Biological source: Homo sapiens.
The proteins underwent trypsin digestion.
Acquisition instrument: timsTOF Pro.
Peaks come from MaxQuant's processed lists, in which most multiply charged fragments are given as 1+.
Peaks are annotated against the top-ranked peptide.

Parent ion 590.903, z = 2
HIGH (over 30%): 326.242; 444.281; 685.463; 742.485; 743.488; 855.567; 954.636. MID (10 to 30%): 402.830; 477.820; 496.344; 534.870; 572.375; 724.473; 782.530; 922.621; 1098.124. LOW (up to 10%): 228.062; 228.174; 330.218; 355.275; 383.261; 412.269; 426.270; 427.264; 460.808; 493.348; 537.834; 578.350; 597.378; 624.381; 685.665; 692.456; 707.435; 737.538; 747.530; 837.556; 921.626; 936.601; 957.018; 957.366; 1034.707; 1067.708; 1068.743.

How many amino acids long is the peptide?
11 residues long.

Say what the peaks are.
444.281 y4; 572.375 y5; 685.463 y6; 742.485 y7; 855.567 y8; 954.636 y9; 477.820 y9 2+; 1067.708 y10; 326.242 b3; 496.344 b5; 737.538 b7; 921.626 b9; 1034.707 b10; 426.270 y4-H2O; 724.473 y7-H2O; 837.556 y8-H2O

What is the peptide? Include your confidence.
ILVIGLKPSLK 0.99

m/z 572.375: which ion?
m/z 572.375 is identified as y5, representing the last 5 residues (KPSLK), charge 1+.